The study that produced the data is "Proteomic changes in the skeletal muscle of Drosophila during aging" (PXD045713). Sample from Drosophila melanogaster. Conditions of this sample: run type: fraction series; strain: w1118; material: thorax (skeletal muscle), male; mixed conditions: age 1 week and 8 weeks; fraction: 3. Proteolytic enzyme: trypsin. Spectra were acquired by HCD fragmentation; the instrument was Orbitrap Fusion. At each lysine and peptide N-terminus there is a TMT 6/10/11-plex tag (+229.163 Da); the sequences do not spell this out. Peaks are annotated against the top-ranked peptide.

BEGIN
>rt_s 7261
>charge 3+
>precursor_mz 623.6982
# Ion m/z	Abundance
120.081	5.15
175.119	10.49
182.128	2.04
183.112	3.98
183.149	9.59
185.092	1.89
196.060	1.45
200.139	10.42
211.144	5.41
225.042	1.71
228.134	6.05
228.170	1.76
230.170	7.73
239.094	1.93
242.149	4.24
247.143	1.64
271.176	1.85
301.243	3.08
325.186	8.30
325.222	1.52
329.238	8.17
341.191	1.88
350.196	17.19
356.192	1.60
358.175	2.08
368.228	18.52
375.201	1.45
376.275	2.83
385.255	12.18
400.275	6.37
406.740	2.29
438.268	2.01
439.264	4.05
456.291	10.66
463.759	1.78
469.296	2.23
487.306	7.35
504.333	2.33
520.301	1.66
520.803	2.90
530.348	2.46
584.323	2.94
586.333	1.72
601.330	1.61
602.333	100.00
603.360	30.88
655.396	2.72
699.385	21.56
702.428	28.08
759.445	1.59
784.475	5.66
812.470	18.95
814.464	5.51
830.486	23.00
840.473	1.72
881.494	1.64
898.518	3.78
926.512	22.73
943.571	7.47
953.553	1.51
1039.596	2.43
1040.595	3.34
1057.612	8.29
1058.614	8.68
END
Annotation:
175.119  y1
385.255  y3
456.291  y4
603.360  y5
702.428  y6
830.486  y7
943.571  y8
1057.612  y9
329.238  b1
400.275  b2
487.306  b3
602.333  b4
699.385  b5
812.470  b6
926.512  b7
1039.596  b8
271.176  y2-NH3
368.228  y3-NH3
439.264  y4-NH3
586.333  y5-NH3
1040.595  y9-NH3
469.296  b3-H2O
584.323  b4-H2O
301.243  a1
784.475  a6
898.518  a7
183.149  int(PL-CO)
200.139  int(LN-CO)
211.144  int(PL)
228.134  int(LN)
242.149  int(IQ)
247.143  int(VF)
325.186  int(PLN)
356.192  int(NIQ)
375.201  int(QVF)
438.268  int(PLNI)
120.081  F immonium
230.170  tag ion
1058.614  y9 M+1
Ranked matches:
1. VASDPLNIQVFAPIR | 99%
PTMs: only the fixed ones
Formula: C83[13C]4H142N21[15N]O23
Intensity explained: 86%
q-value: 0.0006
Taxon: Drosophila melanogaster
Precursor neutral mass: 1868.073 Da
Stretches of unproven order: P13-I14